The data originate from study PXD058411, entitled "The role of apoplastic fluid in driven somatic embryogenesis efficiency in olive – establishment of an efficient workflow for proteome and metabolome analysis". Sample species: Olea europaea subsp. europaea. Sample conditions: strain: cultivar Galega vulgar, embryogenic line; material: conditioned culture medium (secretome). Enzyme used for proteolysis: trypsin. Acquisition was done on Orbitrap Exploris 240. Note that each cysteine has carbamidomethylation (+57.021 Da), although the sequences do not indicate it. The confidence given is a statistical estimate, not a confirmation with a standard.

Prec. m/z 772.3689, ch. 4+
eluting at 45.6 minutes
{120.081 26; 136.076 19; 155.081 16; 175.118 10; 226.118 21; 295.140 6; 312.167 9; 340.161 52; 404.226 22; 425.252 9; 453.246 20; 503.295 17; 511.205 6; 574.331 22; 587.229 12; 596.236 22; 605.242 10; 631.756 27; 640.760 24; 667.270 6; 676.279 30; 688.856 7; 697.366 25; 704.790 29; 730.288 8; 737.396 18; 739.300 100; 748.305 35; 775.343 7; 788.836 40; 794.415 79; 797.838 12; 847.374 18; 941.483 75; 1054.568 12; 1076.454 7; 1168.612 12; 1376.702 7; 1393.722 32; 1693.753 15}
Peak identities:
120.08 Imm-F
136.08 Imm-Y
155.08 internal-PG
175.12 y1
226.12 internal-PGA
340.16 internal-THT
404.23 y4
453.25 internal-PGANL
503.30 y5
511.21 b10^2
574.33 y6
596.24 b12-18^2
605.24 b12^2
631.76 b13-18^2
640.76 b13^2
667.27 b14-18^2
676.28 b14^2
688.86 y14-17^2
697.37 y14^2
704.79 b15^2
737.40 y7
739.30 b16-18^2
748.31 b16^2
788.84 b17-18^2
794.42 y8
797.84 b17^2
847.37 b18^2
941.48 y9
1054.57 y10
1168.61 y11
1376.70 y14-17
1393.72 y14
1693.75 b18
Assignment: DEDGHGTHTASTAAGSVVPGANLFGYAVGTAR (0.99)
Calculated monoisotopic mass: 3085.4490 Da
Source protein: Subtilisin-like protease (OLEA9_A038678, A0A8S0Q1I6)
Organism: Olea europaea
Measured neutral mass: 3085.446 Da
Order not fixed by the main ion series: D1-A10, S11-T12, P19-A21, G29-A31